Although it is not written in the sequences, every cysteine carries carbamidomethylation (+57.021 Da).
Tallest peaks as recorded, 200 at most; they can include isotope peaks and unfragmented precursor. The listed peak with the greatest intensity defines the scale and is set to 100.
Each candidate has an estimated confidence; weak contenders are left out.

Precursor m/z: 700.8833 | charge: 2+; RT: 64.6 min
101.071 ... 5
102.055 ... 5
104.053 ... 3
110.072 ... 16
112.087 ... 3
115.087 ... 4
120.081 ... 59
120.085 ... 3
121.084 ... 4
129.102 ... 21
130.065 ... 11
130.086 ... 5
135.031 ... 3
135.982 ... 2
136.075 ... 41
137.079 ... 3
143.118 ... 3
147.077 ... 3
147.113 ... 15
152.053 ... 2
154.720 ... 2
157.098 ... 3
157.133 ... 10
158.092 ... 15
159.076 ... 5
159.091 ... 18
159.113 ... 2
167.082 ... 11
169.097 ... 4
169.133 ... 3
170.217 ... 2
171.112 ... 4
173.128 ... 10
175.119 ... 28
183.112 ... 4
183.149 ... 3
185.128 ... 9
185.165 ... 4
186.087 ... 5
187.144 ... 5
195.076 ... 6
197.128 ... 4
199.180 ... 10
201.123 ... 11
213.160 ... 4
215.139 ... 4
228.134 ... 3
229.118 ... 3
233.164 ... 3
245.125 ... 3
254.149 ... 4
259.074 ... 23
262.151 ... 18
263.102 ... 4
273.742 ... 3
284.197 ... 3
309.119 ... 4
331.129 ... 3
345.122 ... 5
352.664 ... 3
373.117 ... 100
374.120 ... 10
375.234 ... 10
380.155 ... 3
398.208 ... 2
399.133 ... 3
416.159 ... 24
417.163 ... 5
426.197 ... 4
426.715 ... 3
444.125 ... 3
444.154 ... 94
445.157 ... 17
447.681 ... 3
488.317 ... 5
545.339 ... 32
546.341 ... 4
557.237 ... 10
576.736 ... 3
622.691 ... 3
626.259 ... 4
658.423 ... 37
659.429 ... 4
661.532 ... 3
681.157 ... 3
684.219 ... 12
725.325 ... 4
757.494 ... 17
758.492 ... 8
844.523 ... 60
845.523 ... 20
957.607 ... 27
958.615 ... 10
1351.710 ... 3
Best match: (-17.03)-QM(+15.99)NALSVLGLLSR
Chance of being right: 99%
Alternative assignments: -
Modifications: cyclisation to pyroglutamate on the N-terminus and oxidation on M2
Elemental formula: C60H105N17O19S
Calculated monoisotopic mass: 1399.7493 Da
Precursor error: +1.9 ppm
Cleavages seen: 11 of 12
Precursor neutral mass: 1399.752 Da
Fragment matches:
101.07 → imm Q
104.05 → imm M
112.09 → imm R-NH3
143.12 → internal-LG-CO
157.13 → internal-AL-CO
158.09 → y1-NH3
171.11 → internal-LG
173.13 → internal-LS-CO
175.12 → y1
183.11 → internal-LS-H2O
185.13 → internal-AL
185.17 → internal-VL-CO
186.09 → internal-NA
195.08 → b2-CH4SO
201.12 → internal-LS
213.16 → internal-VL
245.13 → y2-NH3
259.07 → b2
262.15 → y2
284.20 → internal-LGL
309.12 → b3-CH4SO
345.12 → a3
373.12 → b3
374.12 → b3 isotope
375.23 → y3
380.16 → b4-CH4SO
416.16 → a4
417.16 → a4 isotope
444.15 → b4
445.16 → b4 isotope
488.32 → y4
545.34 → y5
546.34 → y5 isotope
557.24 → b5
626.26 → b6-H2O
658.42 → y6
659.43 → y6 isotope
725.33 → b7-H2O
757.49 → y7
758.49 → y7 isotope
844.52 → y8
845.52 → y8 isotope
957.61 → y9
958.62 → y9 isotope

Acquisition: Digestion: trypsin. Mass spectrometer: Q Exactive. Fragmentation method: HCD.